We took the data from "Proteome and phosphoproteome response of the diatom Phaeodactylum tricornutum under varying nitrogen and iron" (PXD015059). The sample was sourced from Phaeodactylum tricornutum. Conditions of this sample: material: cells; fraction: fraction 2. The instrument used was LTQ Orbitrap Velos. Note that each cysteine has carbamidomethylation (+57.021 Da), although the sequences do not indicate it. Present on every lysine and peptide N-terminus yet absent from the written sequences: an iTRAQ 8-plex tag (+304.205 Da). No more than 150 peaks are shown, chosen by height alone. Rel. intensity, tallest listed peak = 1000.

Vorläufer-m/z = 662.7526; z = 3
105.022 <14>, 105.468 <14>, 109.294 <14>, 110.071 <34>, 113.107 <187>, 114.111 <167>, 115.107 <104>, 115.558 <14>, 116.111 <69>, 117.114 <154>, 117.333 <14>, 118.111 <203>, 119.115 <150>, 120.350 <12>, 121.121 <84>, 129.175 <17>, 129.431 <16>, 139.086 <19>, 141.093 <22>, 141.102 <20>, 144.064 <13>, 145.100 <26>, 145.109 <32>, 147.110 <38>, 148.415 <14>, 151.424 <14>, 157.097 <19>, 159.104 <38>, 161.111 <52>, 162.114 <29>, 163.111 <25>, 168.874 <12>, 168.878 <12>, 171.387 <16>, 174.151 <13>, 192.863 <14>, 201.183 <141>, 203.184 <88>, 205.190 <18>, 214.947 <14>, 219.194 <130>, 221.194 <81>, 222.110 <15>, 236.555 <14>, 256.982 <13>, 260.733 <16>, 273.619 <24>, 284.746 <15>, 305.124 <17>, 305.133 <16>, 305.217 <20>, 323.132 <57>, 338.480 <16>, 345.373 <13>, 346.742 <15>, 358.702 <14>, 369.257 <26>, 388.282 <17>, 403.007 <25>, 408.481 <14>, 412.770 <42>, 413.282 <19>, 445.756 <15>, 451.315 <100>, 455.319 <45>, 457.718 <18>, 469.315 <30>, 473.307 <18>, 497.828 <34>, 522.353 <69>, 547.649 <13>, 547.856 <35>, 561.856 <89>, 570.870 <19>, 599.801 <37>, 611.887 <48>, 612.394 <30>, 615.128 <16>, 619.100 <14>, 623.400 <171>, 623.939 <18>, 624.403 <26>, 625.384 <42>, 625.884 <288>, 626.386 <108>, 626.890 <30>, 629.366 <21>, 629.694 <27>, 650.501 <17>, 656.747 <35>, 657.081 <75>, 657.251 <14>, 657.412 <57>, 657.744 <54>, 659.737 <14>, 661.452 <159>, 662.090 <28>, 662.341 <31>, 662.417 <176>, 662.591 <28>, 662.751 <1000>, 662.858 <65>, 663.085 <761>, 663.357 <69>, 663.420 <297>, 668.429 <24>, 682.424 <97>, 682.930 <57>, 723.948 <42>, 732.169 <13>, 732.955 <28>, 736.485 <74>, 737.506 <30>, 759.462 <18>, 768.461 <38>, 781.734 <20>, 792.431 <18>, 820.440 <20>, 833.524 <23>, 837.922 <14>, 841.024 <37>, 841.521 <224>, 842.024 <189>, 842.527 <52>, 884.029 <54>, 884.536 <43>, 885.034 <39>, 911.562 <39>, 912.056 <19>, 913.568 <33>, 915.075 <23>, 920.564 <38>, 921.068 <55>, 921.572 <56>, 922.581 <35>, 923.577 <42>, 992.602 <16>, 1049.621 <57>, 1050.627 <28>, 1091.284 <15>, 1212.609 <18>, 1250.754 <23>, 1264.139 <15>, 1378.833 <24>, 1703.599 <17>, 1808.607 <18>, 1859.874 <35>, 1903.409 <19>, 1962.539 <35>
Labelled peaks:
reporter ion: 113.107
reporter ion: 114.111
reporter ion: 115.107
reporter ion: 116.111
reporter ion: 117.114
reporter ion: 118.111
reporter ion: 119.115
reporter ion: 121.121
tag ion: 305.217
b1++: 369.257
b2++: 412.770
y1: 451.315
b3++: 469.315
b4++: 497.828
y2: 522.353
b5++: 561.856
y3: 623.400
y3 iso1: 624.403
b6++: 625.884
b6++ iso1: 626.386
b6++ iso2: 626.890
precursor-H2O+++: 656.747
precursor-NH3+++: 657.081
precursor-NH3+++ iso1: 657.412
precursor-NH3+++ iso2: 657.744
precursor+++: 662.751
precursor+++ iso1: 663.085
precursor+++ iso2: 663.420
b7++: 682.424
b7++ iso1: 682.930
b8-H2O++: 723.948
b8++: 732.955
y4: 736.485
b1: 737.506
b9-H2O++: 759.462
b9++: 768.461
y6: 992.602
y7: 1049.621
y7 iso1: 1050.627
b6: 1250.754
Proposed sequence: KSIGQQITAK [almost certain, 99%]
Modified residues: only the fixed ones; Calculated mass: 1985.2401 Da; Precursor error: -2.1 ppm; Share of listed intensity explained: 57%; Measured neutral mass: 1985.236 Da